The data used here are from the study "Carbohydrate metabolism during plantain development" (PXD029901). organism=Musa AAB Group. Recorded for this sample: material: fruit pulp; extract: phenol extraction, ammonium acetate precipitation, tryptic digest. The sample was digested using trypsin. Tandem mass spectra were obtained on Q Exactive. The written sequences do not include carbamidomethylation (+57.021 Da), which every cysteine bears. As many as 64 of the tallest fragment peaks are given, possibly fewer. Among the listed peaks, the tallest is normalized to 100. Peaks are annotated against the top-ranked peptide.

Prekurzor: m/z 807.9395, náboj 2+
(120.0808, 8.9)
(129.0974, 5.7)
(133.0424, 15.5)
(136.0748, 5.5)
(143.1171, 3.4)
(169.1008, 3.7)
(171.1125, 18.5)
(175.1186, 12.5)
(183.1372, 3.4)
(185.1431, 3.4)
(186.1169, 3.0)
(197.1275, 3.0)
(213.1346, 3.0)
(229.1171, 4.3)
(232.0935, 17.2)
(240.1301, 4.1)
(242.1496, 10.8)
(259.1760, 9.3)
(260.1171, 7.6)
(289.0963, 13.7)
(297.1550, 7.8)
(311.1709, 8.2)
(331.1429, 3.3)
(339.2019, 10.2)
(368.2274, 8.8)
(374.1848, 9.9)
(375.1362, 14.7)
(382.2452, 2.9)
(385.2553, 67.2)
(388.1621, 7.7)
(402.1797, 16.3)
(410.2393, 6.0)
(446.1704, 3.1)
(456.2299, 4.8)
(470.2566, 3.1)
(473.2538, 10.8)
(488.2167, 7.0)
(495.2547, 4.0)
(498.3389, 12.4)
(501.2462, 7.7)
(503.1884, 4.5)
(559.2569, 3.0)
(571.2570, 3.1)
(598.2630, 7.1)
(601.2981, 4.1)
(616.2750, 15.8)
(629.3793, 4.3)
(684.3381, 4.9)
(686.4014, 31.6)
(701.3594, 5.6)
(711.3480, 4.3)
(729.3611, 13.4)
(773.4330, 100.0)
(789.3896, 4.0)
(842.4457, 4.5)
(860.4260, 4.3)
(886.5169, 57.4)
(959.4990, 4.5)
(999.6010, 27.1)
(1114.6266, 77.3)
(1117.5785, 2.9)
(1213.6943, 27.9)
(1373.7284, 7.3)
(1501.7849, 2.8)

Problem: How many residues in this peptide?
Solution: The peptide is 15 residues long.

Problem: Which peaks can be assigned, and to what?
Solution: 175.1186 y1 +R | 385.2553 y3 +PI | 498.3389 y4 +I | 629.3793 y5 +M | 686.4014 y6 +G | 773.4330 y7 +S | 886.5169 y8 +I | 999.6010 y9 +L | 1114.6266 y10 +D | 1213.6943 y11 +V | 1373.7284 y12 +C | 1501.7849 y14 +GA | 171.1125 b2 +LG | 242.1496 b3 +A | 402.1797 b4 +C | 501.2462 b5 +V | 616.2750 b6 +D | 729.3611 b7 +L | 842.4457 b8 +I | 368.2274 y3-17 | 598.2630 b6-18 | 711.3480 b7-18 | 143.1171 a2 | 374.1848 a4 | 473.2538 a5 | 701.3594 a7 | 229.1171 DL internal | 289.0963 GAC internal | 331.1429 ACV internal | 388.1621 GACV internal | 446.1704 ACVD internal | 488.2167 CVDL internal | 133.0424 immonium C(cam)

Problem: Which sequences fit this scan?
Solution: LGACVDLISGMIPIR (0.99)

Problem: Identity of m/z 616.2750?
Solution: The identity of the m/z 616.2750 peak is b6: the first 6 residues (LGACVD), charge 1+.

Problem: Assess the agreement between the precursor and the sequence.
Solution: The expected m/z is 807.9389, making the error +0.7 ppm.

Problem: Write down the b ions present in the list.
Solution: b2, b3, b4, b5, b6, b7 and b8.

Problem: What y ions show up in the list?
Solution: y1, y3, y4, y5, y6, y7, y8, y9, y10, y11, y12 and y14.